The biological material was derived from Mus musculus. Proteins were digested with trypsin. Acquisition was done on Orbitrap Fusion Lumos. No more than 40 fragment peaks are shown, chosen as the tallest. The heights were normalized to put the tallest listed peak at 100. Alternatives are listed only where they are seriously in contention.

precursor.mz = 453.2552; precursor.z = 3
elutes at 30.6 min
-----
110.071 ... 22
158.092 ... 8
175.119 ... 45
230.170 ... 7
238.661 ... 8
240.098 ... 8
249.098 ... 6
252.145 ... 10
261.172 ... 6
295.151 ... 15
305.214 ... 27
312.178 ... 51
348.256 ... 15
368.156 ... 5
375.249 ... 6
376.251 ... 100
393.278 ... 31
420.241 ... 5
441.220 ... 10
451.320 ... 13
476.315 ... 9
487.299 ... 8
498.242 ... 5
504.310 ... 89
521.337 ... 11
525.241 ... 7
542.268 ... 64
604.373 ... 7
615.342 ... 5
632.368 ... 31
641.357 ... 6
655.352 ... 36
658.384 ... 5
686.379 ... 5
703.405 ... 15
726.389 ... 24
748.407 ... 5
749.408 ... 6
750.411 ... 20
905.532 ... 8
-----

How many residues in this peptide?
The peptide has 9 residues.

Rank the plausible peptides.
[TMTpro]-AQQAITEHR
Estimated probability: 99%
Other candidates: none

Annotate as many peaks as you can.
110.071 = immonium H | 158.092 = y1-NH3+ | 175.119 = y1+ | 295.151 = y2-NH3+ | 305.214 = cleaved tag | 312.178 = y2+ | 348.256 = a1+ | 368.156 = int TEH | 376.251 = b1+ | 441.220 = y3+ | 476.315 = a2+ | 504.310 = b2+ | 525.241 = y4-NH3+ | 542.268 = y4+ | 604.373 = a3+ | 615.342 = b3-NH3+ | 632.368 = b3+ | 655.352 = y5+ | 686.379 = b4-NH3+ | 703.405 = b4+ | 726.389 = y6+

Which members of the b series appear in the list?
b1, b2, b3 and b4.